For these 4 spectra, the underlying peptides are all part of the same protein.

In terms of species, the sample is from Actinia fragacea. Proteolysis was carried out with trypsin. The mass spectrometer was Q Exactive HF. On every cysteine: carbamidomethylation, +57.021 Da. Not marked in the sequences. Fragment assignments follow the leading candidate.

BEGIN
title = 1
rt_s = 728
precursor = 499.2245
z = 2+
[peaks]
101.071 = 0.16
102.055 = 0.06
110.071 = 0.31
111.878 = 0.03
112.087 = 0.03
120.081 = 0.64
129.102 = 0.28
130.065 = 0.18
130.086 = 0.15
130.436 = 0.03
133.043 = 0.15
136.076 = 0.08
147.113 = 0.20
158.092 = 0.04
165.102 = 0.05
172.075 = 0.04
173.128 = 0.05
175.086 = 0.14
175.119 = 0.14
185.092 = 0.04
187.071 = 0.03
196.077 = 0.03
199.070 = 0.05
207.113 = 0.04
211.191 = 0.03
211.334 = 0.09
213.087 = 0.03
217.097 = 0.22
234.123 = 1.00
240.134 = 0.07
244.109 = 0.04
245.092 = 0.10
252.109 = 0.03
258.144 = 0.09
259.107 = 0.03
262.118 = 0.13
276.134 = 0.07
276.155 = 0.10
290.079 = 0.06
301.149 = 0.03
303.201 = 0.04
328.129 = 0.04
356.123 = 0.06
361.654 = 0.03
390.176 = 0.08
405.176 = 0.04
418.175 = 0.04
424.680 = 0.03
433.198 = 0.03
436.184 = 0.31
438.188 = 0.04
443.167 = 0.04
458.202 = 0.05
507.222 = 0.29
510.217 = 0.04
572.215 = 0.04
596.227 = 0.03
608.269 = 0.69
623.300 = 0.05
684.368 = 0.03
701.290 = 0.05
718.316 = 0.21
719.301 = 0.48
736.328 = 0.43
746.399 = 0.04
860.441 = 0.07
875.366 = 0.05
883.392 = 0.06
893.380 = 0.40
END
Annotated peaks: y1 +K at 147.113; y2 +E at 276.155; y3 +C at 436.184; y4 +A at 507.222; y5 +T at 608.269; y6 +Q at 736.328; y7 +F at 883.392; b2 +NF at 262.118; b3 +Q at 390.176; y1-H2O at 129.102; y1-NH3 at 130.086; y2-H2O at 258.144; y3-H2O at 418.175; y6-H2O at 718.316; y6-NH3 at 719.301; y7-H2O 2+ at 433.198; b2-H2O at 244.109; b2-NH3 at 245.092; a2 at 234.123; FQ internal at 276.134; CE internal at 290.079; QTA internal at 301.149; imm Q at 101.071; imm E at 102.055; imm F at 120.081; imm C(cam) at 133.043
Peptide: NFQTACEK
How sure: 99%

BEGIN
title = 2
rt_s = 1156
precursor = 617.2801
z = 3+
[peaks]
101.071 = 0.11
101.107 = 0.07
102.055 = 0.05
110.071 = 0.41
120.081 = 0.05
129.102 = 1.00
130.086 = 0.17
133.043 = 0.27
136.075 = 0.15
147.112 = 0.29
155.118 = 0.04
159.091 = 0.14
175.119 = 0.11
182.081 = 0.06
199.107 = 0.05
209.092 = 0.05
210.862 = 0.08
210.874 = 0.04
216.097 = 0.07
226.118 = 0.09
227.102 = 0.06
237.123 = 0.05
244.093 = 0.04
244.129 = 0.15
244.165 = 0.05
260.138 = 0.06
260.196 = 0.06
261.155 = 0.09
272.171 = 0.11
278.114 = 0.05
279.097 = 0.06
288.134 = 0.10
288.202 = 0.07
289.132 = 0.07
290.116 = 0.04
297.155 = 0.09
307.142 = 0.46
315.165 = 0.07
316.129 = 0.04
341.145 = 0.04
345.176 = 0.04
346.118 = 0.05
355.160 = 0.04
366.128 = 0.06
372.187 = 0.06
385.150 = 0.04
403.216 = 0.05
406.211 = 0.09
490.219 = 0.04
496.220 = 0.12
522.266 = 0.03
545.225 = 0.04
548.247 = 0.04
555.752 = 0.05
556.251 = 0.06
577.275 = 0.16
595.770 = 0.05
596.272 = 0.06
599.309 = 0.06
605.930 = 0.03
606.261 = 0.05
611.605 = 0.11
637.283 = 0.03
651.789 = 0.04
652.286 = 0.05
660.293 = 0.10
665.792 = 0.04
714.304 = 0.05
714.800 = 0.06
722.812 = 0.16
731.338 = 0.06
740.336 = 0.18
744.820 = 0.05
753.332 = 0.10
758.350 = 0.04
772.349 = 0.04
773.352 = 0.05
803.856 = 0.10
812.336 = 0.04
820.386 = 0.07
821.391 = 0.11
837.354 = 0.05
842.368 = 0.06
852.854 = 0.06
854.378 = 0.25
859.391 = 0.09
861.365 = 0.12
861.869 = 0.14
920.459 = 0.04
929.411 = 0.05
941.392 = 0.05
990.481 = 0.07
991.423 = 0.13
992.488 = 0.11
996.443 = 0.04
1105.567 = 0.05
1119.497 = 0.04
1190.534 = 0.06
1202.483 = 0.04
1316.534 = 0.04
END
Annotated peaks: y1 +K at 147.112; y2 +C at 307.142; y3 +V at 406.211; y5 +GN at 577.275; y6 +Y at 740.336; y7 +N at 854.378; y8 2+ +H at 496.220; y9 +Q at 1119.497; y10 +A at 1190.534; y10 2+ at 595.770; y12 2+ +WE at 753.332; y13 2+ +T at 803.856; y14 2+ +D at 861.365; b2 +KD at 244.129; b3 +T at 345.176; b5 +WE at 660.293; b6 +A at 731.338; b7 +Q at 859.391; b8 +H at 996.443; b9 2+ +N at 555.752; b10 2+ +Y at 637.283; b11 2+ +G at 665.792; b12 2+ +N at 722.812; b13 2+ +V at 772.349; y1-H2O at 129.102; y1-NH3 at 130.086; y2-H2O at 289.132; y2-NH3 at 290.116; y7-NH3 at 837.354; y12-NH3 2+ at 744.820; y14-NH3 2+ at 852.854; b2-H2O at 226.118; b2-NH3 at 227.102; b6-NH3 at 714.304; b7-NH3 at 842.368; b8-NH3 2+ at 490.219; a1 at 101.107; precursor-NH3 3+ at 611.605; TW-CO internal at 260.138; NY internal at 278.114; TW internal at 288.134; WE internal at 316.129; imm Q at 101.071; imm E at 102.055; imm H at 110.071; imm C(cam) at 133.043; imm Y at 136.075; imm W at 159.091; b9 2+ isotope at 556.251; y10 2+ isotope at 596.272; y14 2+ isotope at 861.869
Peptide: KDTWEAQHNYGNVCK
How sure: 99%

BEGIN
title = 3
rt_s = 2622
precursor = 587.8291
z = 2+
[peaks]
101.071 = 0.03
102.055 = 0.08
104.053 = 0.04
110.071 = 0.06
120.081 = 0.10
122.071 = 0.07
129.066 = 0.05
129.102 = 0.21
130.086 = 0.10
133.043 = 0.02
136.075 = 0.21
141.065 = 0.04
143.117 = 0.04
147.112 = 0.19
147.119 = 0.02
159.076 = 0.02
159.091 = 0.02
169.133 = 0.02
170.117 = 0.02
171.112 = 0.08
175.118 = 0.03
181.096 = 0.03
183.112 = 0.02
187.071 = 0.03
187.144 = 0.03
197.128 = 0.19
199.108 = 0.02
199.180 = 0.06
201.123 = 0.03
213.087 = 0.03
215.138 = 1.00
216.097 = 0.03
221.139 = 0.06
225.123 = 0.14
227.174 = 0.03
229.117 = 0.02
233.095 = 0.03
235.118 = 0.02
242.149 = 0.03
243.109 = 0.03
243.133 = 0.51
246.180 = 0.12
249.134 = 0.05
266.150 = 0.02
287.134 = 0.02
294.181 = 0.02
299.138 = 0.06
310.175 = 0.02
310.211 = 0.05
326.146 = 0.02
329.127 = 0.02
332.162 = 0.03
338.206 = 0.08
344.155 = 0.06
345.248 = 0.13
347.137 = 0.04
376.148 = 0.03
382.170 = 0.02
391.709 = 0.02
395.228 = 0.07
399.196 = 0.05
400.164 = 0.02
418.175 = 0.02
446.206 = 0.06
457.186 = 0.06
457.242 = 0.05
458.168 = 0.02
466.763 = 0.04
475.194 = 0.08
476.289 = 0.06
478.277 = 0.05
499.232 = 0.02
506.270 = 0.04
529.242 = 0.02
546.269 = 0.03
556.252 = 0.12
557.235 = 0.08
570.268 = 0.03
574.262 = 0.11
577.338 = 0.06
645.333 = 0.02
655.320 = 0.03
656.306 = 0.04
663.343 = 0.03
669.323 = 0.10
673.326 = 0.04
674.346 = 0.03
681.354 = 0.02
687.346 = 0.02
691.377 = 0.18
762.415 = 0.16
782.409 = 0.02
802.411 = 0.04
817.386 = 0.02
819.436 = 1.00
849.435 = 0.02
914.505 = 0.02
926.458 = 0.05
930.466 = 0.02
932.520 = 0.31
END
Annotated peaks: y1 +K at 147.112; y2 +V at 246.180; y3 +V at 345.248; y4 +M at 476.289; y5 +T at 577.338; y6 +N at 691.377; y7 +A at 762.415; y8 +G at 819.436; y9 +I at 932.520; y9 2+ at 466.763; b2 +EL at 243.133; y1-H2O at 129.102; y1-NH3 at 130.086; y6-NH3 at 674.346; y8-NH3 at 802.411; y9-H2O at 914.505; b2-H2O at 225.123; b3-H2O at 338.206; b4-H2O at 395.228; b7-H2O at 681.354; a1 at 102.055; a2 at 215.138; GA-CO internal at 101.071; GA internal at 129.066; IG-CO internal at 143.117; IG internal at 171.112; LI-CO internal at 199.180; NT internal at 216.097; LI internal at 227.174; TM internal at 233.095; IGA internal at 242.149; GAN internal at 243.109; ANT internal at 287.134; NTM-H2O internal at 329.127; TMV internal at 332.162; GANT internal at 344.155; NTM internal at 347.137; ANTM internal at 418.175; NTMV internal at 446.206; imm M at 104.053
Peptide: ELIGANTMVVK
How sure: 99%

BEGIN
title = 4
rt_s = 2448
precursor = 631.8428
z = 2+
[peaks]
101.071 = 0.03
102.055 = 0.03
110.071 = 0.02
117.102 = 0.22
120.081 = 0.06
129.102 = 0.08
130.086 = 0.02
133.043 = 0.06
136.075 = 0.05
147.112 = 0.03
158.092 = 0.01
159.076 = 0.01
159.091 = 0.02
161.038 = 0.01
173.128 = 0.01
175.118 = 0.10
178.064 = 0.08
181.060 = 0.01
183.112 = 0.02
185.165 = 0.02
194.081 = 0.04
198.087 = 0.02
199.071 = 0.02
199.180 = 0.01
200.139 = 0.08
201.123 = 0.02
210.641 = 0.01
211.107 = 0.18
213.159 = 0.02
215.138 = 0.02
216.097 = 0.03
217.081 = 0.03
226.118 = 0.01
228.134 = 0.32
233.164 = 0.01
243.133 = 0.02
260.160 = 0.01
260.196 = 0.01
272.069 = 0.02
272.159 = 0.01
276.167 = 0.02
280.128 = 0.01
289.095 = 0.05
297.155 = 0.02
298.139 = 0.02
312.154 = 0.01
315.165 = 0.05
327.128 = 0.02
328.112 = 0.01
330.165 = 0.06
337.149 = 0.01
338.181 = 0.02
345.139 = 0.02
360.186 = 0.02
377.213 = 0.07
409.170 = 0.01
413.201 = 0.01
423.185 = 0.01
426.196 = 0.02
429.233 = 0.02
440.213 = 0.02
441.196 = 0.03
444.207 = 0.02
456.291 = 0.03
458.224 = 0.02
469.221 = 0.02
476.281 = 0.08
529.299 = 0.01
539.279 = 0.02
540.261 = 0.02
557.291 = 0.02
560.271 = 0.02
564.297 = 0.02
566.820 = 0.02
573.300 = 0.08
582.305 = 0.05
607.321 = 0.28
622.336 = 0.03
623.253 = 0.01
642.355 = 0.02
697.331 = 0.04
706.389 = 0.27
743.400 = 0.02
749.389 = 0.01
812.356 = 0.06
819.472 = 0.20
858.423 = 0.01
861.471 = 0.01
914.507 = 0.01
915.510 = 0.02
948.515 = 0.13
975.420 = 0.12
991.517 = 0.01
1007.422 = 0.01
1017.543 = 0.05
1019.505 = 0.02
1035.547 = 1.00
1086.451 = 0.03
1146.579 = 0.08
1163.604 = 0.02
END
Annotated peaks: y1 +R at 175.118; y2 +T at 276.167; y3 +T at 377.213; y4 +V at 476.281; y5 +M at 607.321; y6 +V at 706.389; y7 +L at 819.472; y8 +E at 948.515; y9 +S at 1035.547; y10 +Q at 1163.604; y10 2+ at 582.305; b2 +VQ at 228.134; b3 +S at 315.165; b4 +E at 444.207; b5 +L at 557.291; y1-NH3 at 158.092; y3-NH3 at 360.186; y9-H2O at 1017.543; y10-NH3 at 1146.579; y10-H2O 2+ at 573.300; b2-NH3 at 211.107; b3-H2O at 297.155; b3-NH3 at 298.139; b4-H2O at 426.196; b5-H2O at 539.279; b5-NH3 at 540.261; a2 at 200.139; a5 at 529.299; VT-CO internal at 173.128; VT-H2O internal at 183.112; LV-CO internal at 185.165; QS-H2O internal at 198.087; SE-H2O internal at 199.071; VT internal at 201.123; LV internal at 213.159; EL-CO internal at 215.138; QS internal at 216.097; SE internal at 217.081; EL internal at 243.133; SEL-H2O internal at 312.154; QSE-H2O internal at 327.128; SEL internal at 330.165; QSE internal at 345.139; SELV internal at 429.233; QSEL internal at 458.224; imm Q at 101.071; imm E at 102.055
Peptide: VQSELVMVTTR
How sure: 99%

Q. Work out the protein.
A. GRIP and coiled-coil domain-containing protein 2-like (LOC116301995, A0A6P8IJG5, Actinia tenebrosa).